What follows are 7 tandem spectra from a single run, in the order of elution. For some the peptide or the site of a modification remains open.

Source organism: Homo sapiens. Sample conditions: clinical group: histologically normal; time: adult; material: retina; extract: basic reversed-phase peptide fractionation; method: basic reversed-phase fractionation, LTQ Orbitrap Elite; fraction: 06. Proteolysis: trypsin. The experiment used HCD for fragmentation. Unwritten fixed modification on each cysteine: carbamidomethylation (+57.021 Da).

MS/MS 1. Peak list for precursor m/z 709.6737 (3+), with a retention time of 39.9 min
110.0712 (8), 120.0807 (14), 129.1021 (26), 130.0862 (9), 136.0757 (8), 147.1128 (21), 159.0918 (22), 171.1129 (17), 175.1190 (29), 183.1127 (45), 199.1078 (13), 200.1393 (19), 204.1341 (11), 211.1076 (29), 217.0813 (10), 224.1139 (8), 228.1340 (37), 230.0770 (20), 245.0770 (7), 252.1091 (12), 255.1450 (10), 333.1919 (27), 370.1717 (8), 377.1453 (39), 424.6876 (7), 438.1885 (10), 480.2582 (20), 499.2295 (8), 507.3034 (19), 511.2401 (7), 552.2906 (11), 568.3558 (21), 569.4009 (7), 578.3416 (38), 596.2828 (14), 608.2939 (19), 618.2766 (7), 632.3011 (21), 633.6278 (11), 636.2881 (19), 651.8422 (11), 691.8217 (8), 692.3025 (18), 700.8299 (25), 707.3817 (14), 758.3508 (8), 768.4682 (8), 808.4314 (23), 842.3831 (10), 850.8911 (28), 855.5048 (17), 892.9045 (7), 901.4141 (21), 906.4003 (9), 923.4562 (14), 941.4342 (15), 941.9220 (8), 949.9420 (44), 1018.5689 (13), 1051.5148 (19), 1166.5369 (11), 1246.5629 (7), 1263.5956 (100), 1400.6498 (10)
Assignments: immonium H = 110.0712, immonium F = 120.0807, immonium W = 159.0918, internal PT-CO = 171.1129, y1 = 175.1190, internal PT = 199.1078, a2 = 200.1393, b2-NH3 = 211.1076, internal DT = 217.0813, internal NH-CO = 224.1139, b2 = 228.1340, internal NH = 252.1091, internal GFK = 333.1919, internal WNH = 438.1885, internal NPTW = 499.2295, y4 = 507.3034, y5 = 578.3416, y11^2+ = 632.3011, y16^3+ = 633.6278, internal PTWNH = 636.2881, y12-H2O^2+ = 691.8217, y12^2+ = 700.8299, y6 = 707.3817, y7 = 808.4314, y14-NH3^2+ = 842.3831, y14^2+ = 850.8911, y15-NH3^2+ = 892.9045, y15^2+ = 901.4141, y8 = 923.4562, y16-NH3^2+ = 941.4342, y16^2+ = 949.9420, y9 = 1051.5148, y10 = 1166.5369, y11-NH3 = 1246.5629, y11 = 1263.5956, y12 = 1400.6498
ID: LNPTWNHPDQDTEAGFKR via the M+1 peak [0.90]

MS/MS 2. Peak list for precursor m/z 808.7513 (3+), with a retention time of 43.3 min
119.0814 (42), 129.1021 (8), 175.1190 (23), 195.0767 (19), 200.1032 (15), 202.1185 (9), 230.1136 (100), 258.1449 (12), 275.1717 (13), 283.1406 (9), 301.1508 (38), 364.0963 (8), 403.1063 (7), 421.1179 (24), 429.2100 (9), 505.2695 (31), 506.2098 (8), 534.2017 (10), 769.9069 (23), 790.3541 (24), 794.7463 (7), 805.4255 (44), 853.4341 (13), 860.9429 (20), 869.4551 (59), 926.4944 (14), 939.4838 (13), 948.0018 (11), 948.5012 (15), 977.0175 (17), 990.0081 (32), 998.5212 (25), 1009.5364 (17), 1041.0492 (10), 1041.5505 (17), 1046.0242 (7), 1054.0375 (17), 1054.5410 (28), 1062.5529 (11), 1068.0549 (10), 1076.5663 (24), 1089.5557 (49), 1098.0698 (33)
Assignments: y1 = 175.1190, internal QA = 200.1032, a2 = 202.1185, b2 = 230.1136, b3-H2O = 283.1406, b3 = 301.1508, b4 = 429.2100, y8^2+ = 505.2695, y13^2+ = 769.9069, y14^2+ = 805.4255, y7 = 853.4341, y15-NH3^2+ = 860.9429, y15^2+ = 869.4551, y16-NH3^2+ = 939.4838, y16^2+ = 948.0018, y16^2+ isotope = 948.5012, y17-NH3^2+ = 990.0081, y17^2+ = 998.5212, y8 = 1009.5364, y18-NH3^2+ = 1054.0375, y18-NH3^2+ isotope = 1054.5410, y18^2+ = 1062.5529, y19-NH3^2+ = 1089.5557, y19^2+ = 1098.0698
ID: TQAQTR(+0.98)QASTLIDRPAPHFER [0.90] / TQAQTRQ(+0.98)ASTLIDRPAPHFER [0.05]
The peaks do not settle the modification site.

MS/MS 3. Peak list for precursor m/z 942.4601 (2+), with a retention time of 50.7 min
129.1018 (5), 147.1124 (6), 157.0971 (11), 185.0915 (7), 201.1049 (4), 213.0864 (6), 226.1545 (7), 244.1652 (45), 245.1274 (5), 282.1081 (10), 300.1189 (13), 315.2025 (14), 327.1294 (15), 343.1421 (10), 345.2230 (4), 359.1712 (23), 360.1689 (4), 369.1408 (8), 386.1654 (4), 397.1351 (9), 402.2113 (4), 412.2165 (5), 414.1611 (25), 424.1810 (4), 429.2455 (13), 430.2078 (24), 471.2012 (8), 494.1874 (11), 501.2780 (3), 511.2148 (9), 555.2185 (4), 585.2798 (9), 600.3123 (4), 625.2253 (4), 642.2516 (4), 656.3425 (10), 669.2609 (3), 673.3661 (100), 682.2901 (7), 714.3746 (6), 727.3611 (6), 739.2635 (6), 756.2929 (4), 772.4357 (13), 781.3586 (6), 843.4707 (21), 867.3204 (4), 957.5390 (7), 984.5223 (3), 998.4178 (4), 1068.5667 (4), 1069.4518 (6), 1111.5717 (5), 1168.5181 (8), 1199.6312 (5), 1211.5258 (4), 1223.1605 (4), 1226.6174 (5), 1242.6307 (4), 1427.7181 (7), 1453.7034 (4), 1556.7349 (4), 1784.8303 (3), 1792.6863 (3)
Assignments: y1-H2O = 129.1018, y1 = 147.1124, a2 = 157.0971, b2 = 185.0915, internal PD = 213.0864, y2-H2O = 226.1545, y2 = 244.1652, internal PF = 245.1274, b3-H2O = 282.1081, b3 = 300.1189, y3 = 315.2025, internal PDN = 327.1294, internal NPM = 343.1421, internal PFN = 359.1712, a4 = 386.1654, b4-NH3 = 397.1351, y4-NH3 = 412.2165, b4 = 414.1611, internal PDNP = 424.1810, y4 = 429.2455, internal PFNA = 430.2078, internal PMNQ = 471.2012, b5-NH3 = 494.1874, b5 = 511.2148, internal PDNPM = 555.2185, b6-NH3 = 625.2253, b6 = 642.2516, y6-NH3 = 656.3425, internal PDNPMN = 669.2609, y6 = 673.3661, y13-NH3^2+ = 727.3611, b7-NH3 = 739.2635, b7 = 756.2929, y7 = 772.4357, y8 = 843.4707, b8-NH3 = 867.3204
ID: SPDNPMNQR(+0.98)AVPFNAPK [0.98]

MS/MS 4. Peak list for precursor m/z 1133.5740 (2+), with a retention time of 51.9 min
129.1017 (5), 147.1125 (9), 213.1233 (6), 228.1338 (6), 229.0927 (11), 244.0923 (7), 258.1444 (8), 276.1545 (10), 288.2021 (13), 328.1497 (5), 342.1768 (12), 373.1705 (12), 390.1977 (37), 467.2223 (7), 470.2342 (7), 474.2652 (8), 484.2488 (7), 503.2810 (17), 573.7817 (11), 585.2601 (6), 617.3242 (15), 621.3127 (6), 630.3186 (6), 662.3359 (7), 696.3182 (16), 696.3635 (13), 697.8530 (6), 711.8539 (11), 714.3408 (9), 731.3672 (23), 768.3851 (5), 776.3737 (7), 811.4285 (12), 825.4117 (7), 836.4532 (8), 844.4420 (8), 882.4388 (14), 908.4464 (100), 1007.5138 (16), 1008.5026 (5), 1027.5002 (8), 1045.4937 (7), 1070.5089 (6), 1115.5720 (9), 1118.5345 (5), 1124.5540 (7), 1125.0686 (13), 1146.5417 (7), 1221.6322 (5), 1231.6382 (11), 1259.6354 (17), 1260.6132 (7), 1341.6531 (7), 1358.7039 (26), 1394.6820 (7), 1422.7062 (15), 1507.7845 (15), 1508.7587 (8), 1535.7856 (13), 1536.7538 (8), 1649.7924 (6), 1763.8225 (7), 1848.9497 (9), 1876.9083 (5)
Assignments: y1-H2O = 129.1017, y1 = 147.1125, internal IN = 228.1338, internal NN = 229.0927, internal NE = 244.0923, y2-H2O = 258.1444, y2 = 276.1545, internal PET = 328.1497, internal INN = 342.1768, y3-NH3 = 373.1705, y3 = 390.1977, internal PETR = 484.2488, y4 = 503.2810, b10^2+ = 573.7817, y5 = 617.3242, b11-H2O^2+ = 621.3127, b11^2+ = 630.3186, b12^2+ = 711.8539, y6-NH3 = 714.3408, y6 = 731.3672, b13^2+ = 768.3851, b14^2+ = 825.4117, y7 = 844.4420, b15^2+ = 882.4388, b8 = 908.4464, y8 = 1007.5138, b9-H2O = 1027.5002, b9 = 1045.4937, parent-H2O^2+ = 1124.5540, parent-NH3^2+ = 1125.0686, b10 = 1146.5417, y10 = 1221.6322, a11 = 1231.6382, b11 = 1259.6354, y11-NH3 = 1341.6531, y11 = 1358.7039, b12 = 1422.7062, a13 = 1507.7845, b13 = 1535.7856
ID: (+43.01)-AVPETRPNHTIYINNLNEK [0.90]

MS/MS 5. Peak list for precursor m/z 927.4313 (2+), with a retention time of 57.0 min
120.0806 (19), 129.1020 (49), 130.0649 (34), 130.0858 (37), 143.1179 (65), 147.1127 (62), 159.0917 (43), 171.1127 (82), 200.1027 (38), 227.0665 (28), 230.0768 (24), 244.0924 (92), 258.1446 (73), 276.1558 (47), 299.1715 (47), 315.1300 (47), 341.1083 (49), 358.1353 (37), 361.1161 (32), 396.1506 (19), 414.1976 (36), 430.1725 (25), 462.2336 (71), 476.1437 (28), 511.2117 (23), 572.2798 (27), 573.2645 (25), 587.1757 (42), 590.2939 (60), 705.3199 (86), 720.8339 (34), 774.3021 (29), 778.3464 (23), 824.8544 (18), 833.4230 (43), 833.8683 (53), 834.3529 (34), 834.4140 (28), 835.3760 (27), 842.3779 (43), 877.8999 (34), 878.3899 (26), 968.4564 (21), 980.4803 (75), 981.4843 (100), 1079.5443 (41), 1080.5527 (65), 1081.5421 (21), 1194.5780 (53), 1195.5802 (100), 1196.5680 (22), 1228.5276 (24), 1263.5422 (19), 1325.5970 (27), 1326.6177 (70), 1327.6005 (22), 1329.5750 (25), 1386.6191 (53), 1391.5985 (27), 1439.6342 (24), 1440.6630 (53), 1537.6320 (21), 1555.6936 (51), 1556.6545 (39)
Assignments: immonium F = 120.0806, y1-H2O = 129.1020, y1-NH3 = 130.0858, a2 = 143.1179, y1 = 147.1127, immonium W = 159.0917, b2 = 171.1127, internal AQ = 200.1027, internal DN = 230.0768, internal QD = 244.0924, y2-H2O = 258.1446, y2 = 276.1558, b3 = 299.1715, internal AQD = 315.1300, internal QDN = 358.1353, internal DNM = 361.1161, b4 = 414.1976, internal DQW = 430.1725, y3 = 462.2336, internal DNMD = 476.1437, b5-NH3 = 511.2117, y4-H2O = 572.2798, y4-NH3 = 573.2645, y4 = 590.2939, y5 = 705.3199, b7 = 774.3021, y6 = 833.4230, y7 = 980.4803, y7 isotope = 981.4843, y8 = 1079.5443, y8 isotope = 1080.5527, y9 = 1194.5780, y9 isotope = 1195.5802, b11 = 1263.5422, y10 = 1325.5970, b12 = 1391.5985, y11 = 1439.6342
ID: VAQDNMDVFKDQWEK via the M+1 peak [0.80] / VAQDN(+0.98)MDVFKDQWEK [0.05]
The 1 Da shift has two readings: isotope or deamidation.

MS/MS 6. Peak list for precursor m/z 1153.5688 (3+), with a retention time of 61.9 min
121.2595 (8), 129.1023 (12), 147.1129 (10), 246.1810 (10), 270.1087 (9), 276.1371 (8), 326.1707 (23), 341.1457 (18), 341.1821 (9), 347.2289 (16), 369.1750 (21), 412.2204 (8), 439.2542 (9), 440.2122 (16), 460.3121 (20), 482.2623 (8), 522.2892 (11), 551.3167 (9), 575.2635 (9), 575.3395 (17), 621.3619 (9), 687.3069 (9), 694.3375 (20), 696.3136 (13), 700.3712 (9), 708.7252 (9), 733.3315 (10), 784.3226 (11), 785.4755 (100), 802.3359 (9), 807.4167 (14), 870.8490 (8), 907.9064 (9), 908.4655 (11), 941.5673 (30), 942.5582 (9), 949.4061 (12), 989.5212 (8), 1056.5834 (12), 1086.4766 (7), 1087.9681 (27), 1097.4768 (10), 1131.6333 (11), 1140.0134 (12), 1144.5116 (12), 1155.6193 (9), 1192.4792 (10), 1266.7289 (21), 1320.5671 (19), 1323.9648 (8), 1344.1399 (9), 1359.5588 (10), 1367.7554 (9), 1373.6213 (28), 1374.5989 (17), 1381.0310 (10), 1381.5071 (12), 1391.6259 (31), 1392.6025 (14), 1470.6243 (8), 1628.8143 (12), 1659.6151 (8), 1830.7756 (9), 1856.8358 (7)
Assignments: y1-H2O = 129.1023, y1 = 147.1129, y2 = 246.1810, internal PDG = 270.1087, internal IPD = 326.1707, internal PEN = 341.1457, y3 = 347.2289, internal PDGV = 369.1750, internal PIDI = 439.2542, internal PENV = 440.2122, y4 = 460.3121, b5 = 575.2635, y5 = 575.3395, b13-H2O^2+ = 687.3069, b13^2+ = 696.3136, b7 = 733.3315, y7 = 785.4755, y9 = 941.5673, b9 = 949.4061, y10 = 1056.5834, b20-H2O^2+ = 1087.9681, b21-H2O^2+ = 1144.5116, b11 = 1192.4792, y12 = 1266.7289, b12 = 1320.5671, y13 = 1367.7554, b13-H2O = 1373.6213, b13-NH3 = 1374.5989, b13 = 1391.6259
ID: KTSEEGTSEENKAPENVTCTIPDGVPIDITVK [0.98]

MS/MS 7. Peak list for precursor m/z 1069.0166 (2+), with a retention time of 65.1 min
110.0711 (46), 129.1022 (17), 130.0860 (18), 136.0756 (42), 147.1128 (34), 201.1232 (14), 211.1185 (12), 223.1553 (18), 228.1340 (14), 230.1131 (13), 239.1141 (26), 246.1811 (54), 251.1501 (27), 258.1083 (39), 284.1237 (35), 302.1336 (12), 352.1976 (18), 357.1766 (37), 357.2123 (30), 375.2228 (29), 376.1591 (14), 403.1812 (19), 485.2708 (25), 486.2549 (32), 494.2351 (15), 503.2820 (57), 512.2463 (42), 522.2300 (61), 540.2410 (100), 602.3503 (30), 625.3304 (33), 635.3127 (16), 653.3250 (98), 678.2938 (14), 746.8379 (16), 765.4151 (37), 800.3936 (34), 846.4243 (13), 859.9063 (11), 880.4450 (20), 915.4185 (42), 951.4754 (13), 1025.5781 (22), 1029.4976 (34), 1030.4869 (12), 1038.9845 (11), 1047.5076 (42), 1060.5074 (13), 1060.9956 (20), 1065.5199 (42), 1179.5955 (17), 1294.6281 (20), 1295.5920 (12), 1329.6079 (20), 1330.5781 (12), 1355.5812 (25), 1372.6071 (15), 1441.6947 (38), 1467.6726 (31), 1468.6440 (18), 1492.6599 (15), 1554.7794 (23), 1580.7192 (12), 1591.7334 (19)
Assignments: immonium H = 110.0711, y1-H2O = 129.1022, y1-NH3 = 130.0860, immonium Y = 136.0756, y1 = 147.1128, internal VT = 201.1232, internal TH-CO = 211.1185, internal HL-CO = 223.1553, internal VQ = 228.1340, internal QE-CO = 230.1131, internal TH = 239.1141, y2 = 246.1811, internal HL = 251.1501, internal QE = 258.1083, b3-H2O = 284.1237, b3 = 302.1336, internal THL = 352.1976, internal VQE = 357.1766, y3-H2O = 357.2123, y3 = 375.2228, b4 = 403.1812, y4-H2O = 485.2708, y4-NH3 = 486.2549, y4 = 503.2820, a5 = 512.2463, b5-H2O = 522.2300, b5 = 540.2410, y5 = 602.3503, a6 = 625.3304, b6-H2O = 635.3127, b6 = 653.3250, b12-NH3^2+ = 678.2938, y6 = 765.4151, b7 = 800.3936, y7 = 880.4450, b8 = 915.4185, y8 = 951.4754, y9-H2O = 1047.5076, parent-NH3^2+ = 1060.5074, y9 = 1065.5199, b12-NH3 = 1355.5812, b12 = 1372.6071, y12-NH3 = 1467.6726
ID: DSVTHLFDR(+0.98)NADYVQEVK [0.95]